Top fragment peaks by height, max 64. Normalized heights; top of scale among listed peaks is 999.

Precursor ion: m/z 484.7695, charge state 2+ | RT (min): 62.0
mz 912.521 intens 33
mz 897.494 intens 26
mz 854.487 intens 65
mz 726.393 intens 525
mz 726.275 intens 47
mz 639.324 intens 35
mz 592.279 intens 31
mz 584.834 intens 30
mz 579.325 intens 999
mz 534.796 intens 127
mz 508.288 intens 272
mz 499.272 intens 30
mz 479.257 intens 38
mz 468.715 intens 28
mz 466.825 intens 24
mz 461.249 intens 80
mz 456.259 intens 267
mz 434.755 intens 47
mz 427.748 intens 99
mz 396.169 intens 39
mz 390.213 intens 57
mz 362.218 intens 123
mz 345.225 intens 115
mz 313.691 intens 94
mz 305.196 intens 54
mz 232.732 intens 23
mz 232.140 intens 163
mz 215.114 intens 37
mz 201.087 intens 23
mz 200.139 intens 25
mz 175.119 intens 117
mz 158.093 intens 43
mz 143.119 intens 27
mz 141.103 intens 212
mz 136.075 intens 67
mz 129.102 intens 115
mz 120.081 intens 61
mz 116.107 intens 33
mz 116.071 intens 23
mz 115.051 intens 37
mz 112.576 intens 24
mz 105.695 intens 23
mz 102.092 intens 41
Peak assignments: 175.119 = y1 | 232.140 = y2 | 345.225 = y3 | 508.288 = y4 | 579.325 = y5 | 726.393 = y6 | 390.213 = b2 | 461.249 = b3 | 158.093 = y1-NH3 | 215.114 = y2-NH3 | 362.218 = a2 | 120.081 = immonium F | 136.075 = immonium Y
Ranking:
#1 K[+114.0429]FAYLGR - near certain
PTMs: a diglycine remnant of ubiquitin on K1
Molecular formula: C45H69N13O11
Precursor error: +0.5 ppm
Intensity explained: 61%
Backbone bonds with an ion: 6 of 6
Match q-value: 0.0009
Species: Homo sapiens
Precursor neutral mass: 967.524 Da
Order not fixed by the main ion series: none

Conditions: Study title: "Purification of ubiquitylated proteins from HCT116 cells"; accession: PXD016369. Sample source (organism): Homo sapiens. Recorded for this sample: strain: HCT116; material: cells; health: colon carcinoma; treatment: untreated; dose: 0 M; time: 0 min; extract: di-Gly peptide enrichment of TUBE-captured ubiquitylated proteins. enzyme=trypsin. Instrument for these spectra: Q Exactive.